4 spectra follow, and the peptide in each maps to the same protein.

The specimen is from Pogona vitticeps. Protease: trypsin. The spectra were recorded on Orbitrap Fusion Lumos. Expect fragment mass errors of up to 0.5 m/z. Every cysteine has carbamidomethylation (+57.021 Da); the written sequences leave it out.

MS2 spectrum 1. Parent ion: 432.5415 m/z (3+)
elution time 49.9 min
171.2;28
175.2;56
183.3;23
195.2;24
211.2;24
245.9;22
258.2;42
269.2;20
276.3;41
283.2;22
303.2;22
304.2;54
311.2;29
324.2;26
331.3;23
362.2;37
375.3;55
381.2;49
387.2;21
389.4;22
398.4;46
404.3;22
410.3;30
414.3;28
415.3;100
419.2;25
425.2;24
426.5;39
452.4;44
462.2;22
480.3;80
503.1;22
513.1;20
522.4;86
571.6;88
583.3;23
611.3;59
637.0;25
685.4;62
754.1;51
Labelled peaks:
y2	276.3
y3	375.3
y4	522.4
y5	685.4
b2	195.2
b3	324.2
b4	381.2
b5	480.3
b6	611.3
Possible sequences:
  GHEGVMYFVEK	99%

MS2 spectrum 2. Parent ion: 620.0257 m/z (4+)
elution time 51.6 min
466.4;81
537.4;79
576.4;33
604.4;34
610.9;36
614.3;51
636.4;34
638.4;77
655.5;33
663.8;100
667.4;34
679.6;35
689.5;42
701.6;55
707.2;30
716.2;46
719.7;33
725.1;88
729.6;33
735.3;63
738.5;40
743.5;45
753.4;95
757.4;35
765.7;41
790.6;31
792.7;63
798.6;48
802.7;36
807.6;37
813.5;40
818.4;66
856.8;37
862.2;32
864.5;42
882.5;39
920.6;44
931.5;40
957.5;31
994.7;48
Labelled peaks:
y3	466.4
y4	537.4
y5	638.4
y6	753.4
y7	882.5
b7	818.4
b8	931.5
b11(2+)	667.4
b12(2+)	725.1
b13(2+)	798.6
b15(2+)	920.6
Possible sequences:
  YGMHSLEINKCDFEDTAQYR	99%

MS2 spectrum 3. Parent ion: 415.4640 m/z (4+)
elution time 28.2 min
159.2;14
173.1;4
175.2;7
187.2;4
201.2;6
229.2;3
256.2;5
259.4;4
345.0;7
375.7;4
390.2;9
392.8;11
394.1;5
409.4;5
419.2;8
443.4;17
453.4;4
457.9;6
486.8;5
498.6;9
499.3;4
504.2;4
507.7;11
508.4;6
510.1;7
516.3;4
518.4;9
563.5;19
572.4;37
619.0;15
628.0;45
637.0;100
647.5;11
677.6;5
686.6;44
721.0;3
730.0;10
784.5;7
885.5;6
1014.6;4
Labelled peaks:
y1	175.2
y3	390.2
y4	518.4
y5	647.5
y6	784.5
y6(2+)	392.8
y7	885.5
y7(2+)	443.4
y8	1014.6
y8(2+)	507.7
y9(2+)	572.4
y10(2+)	637.0
y11(2+)	686.6
y12(2+)	730.0
b2	201.2
b5	516.3
y9-H2O(2+)	563.5
y10-H2O(2+)	628.0
y12-H2O(2+)	721.0
a2	173.1
Possible sequences:
  ISSVEEETHEKKSR	99%

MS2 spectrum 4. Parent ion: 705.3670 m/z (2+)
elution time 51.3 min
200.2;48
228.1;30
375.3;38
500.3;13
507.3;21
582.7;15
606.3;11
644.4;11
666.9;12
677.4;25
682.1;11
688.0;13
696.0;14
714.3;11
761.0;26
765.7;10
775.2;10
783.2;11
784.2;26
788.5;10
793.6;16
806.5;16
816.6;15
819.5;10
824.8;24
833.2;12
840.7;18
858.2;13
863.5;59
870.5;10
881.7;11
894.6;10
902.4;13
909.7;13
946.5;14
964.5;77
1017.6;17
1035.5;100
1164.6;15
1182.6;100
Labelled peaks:
y5	507.3
y7	677.4
y8	806.5
y9	863.5
y10	964.5
y11	1035.5
y12	1182.6
b2	228.1
b3	375.3
y8-H2O	788.5
y10-H2O	946.5
y11-H2O	1017.6
y12-H2O	1164.6
a2	200.2
Possible sequences:
  NLFATGEGITATSK	99%

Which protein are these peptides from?
Myomesin-1 isoform X1 (MYOM1, A0ABM5GB75).